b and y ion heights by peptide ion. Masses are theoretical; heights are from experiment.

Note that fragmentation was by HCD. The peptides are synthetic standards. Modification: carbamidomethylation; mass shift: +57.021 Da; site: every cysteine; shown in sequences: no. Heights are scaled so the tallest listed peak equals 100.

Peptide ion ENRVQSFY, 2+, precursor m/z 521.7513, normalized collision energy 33
182.081;100% (y1+)
244.093;3% (b2+)
314.164;4% (b5++)
329.150;27% (y2+)
357.680;3% (b6++)
400.194;25% (b3+)
416.182;2% (y3+)
499.262;15% (b4+)
627.321;49% (b5+)
714.353;86% (b6+)
799.410;6% (y6+)
861.421;51% (b7+)
913.453;3% (y7+)

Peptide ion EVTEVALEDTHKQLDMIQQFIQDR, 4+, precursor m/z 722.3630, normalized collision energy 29
175.119;24% (y1+)
229.118;31% (b2+)
266.148;7% (y4++)
290.146;14% (y2+)
330.166;24% (b3+)
339.682;4% (y5++)
403.711;2% (y6++)
418.204;59% (y3+)
467.741;7% (y7++)
524.283;2% (y8++)
531.289;83% (y4+)
558.277;6% (b5+)
629.314;7% (b6+)
647.316;1% (y10++)
678.357;100% (y5+)
694.346;2% (b18+++)
740.868;10% (b13++)
753.379;5% (y18+++)
777.058;6% (y19+++)
797.410;4% (b14++)
806.416;87% (y6+)
810.081;5% (y20+++)
831.935;3% (y13++)
853.095;2% (y21+++)
854.923;4% (b15++)
871.441;4% (b8+)
886.778;9% (y22+++)
920.443;6% (b16++)
934.474;45% (y7+)
950.989;3% (y15++)
976.985;6% (b17++)
986.468;1% (b9+)
1008.502;5% (y16++)
1041.015;3% (b18++)
1047.558;5% (y8+)
1073.023;4% (y17++)
1105.044;3% (b19++)
1129.565;3% (y18++)
1165.084;8% (y19++)
1178.599;4% (y9+)
1214.618;4% (y20++)
1293.626;3% (y10+)
1406.710;2% (y11+)

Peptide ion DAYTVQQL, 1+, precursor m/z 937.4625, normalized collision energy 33
132.102;14% (y1+)
187.071;22% (b2+)
260.160;33% (y2+)
350.135;72% (b3+)
388.219;28% (y3+)
451.182;100% (b4+)
550.251;17% (b5+)
588.335;3% (y5+)
678.309;6% (b6+)
806.368;8% (b7+)

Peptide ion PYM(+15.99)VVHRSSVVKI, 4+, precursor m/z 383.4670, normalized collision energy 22
132.102;14% (y1+)
260.197;9% (y2+)
261.123;6% (b2+)
300.490;2% (b7+++)
309.191;8% (y8+++)
329.501;2% (b8+++)
342.214;3% (y9+++)
358.511;3% (b9+++)
359.265;6% (y3+)
391.534;3% (b10+++)
394.753;9% (y7++)
408.159;20% (b3+)
424.248;14% (y11+++)
450.231;1% (b7++)
458.334;1% (y4+)
463.283;100% (y8++)
467.255;10% (b12+++)
478.603;84% (y12+++)
507.227;29% (b4+)
512.817;15% (y9++)
537.263;9% (b9++)
562.351;13% (y10++)
586.798;19% (b10++)
606.296;2% (b5+)
635.869;4% (y11++)
636.332;18% (b11++)